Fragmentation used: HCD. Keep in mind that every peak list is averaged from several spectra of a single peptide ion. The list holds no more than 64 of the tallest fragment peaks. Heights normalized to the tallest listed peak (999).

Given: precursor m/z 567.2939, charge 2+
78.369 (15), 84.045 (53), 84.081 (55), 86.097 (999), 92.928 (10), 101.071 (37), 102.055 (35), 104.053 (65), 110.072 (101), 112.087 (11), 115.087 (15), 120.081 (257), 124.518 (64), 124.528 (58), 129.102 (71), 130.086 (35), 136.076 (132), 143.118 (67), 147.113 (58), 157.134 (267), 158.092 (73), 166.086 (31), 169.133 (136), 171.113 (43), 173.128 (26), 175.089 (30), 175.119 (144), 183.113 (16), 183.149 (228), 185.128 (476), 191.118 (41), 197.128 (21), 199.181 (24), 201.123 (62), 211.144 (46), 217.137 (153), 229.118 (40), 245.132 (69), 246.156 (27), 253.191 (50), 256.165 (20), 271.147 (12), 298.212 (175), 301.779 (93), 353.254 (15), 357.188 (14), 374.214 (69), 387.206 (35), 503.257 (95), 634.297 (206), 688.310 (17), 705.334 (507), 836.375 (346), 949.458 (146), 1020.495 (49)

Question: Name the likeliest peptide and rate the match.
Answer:
#1 LALMAMEQAR (prob. 99%)

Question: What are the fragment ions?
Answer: 175.119 (y1); 246.156 (y2); 374.214 (y3); 503.257 (y4); 634.297 (y5); 705.334 (y6); 836.375 (y7); 949.458 (y8); 1020.495 (y9); 185.128 (b2); 298.212 (b3); 158.092 (y1-NH3); 357.188 (y3-NH3); 688.310 (y6-NH3); 157.134 (a2); 217.137 (LM-CO internal); 245.132 (LM internal); 387.206 (ALMA internal); 84.045 (E-H2O immonium); 86.097 (L/I immonium); 101.071 (Q immonium); 102.055 (E immonium); 104.053 (M immonium); 112.087 (R-NH3 immonium)

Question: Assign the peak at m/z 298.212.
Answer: m/z 298.212: b3, the first 3 residues (LAL), charge 1+.

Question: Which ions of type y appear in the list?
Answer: y1, y2, y3, y4, y5, y6, y7, y8 and y9.

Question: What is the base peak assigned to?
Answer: The peak at m/z 86.097 comes from L/I immonium, that is, the immonium ion of leucine or isoleucine.

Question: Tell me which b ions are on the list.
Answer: b2 and b3.